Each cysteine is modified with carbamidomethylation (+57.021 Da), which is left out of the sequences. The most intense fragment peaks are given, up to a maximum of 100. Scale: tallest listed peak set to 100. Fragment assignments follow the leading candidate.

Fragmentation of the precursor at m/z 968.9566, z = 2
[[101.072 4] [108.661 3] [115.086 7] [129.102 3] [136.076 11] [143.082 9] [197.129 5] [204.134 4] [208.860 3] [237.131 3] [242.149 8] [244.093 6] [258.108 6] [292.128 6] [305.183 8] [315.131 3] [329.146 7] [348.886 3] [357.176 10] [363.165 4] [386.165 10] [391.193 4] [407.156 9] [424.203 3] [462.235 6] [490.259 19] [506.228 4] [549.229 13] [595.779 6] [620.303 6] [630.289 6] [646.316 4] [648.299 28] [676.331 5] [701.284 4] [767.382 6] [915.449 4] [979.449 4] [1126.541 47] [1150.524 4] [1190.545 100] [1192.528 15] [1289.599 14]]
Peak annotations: 101.072: imm(Q); 115.086: a(2); 129.102: y(1)-H2O; 136.076: imm(Y); 143.082: b(2); 197.129: internal-VP; 204.134: y(2); 242.149: b(3); 244.093: internal-DAG; 292.128: internal-AGY; 305.183: y(3); 357.176: b(4); 407.156: internal-DAGY; 490.259: y(5); 595.779: y(11)++; 620.303: a(7); 630.289: b(7)-H2O; 648.299: b(7); 915.449: y(9)-CH4SO; 979.449: y(9); 1126.541: y(11)-CH4SO; 1190.545: y(11); 1289.599: y(12)
Candidates:
#1 AAVDAGYVPNDM[Oxidation]QVGQTGK, 0.99
PTMs: oxidation on M12; Molecular formula: C81H129N23O30S; Monoisotopic mass: 1935.8996 Da; Mass error: -0.5 ppm; From protein: Electron transfer flavoprotein subunit alpha (etfa, Q7ZUS9); Location: 251-269; Order not fixed by the main ion series: A5-Y7, P9-N10, D11-V14, G15-Q16, G18-K19

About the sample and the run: Organism(s): Danio rerio. The proteins were cleaved with trypsin. The spectra were recorded on Q Exactive. Fragments with a clear isotope pattern were recalculated as singly charged ions.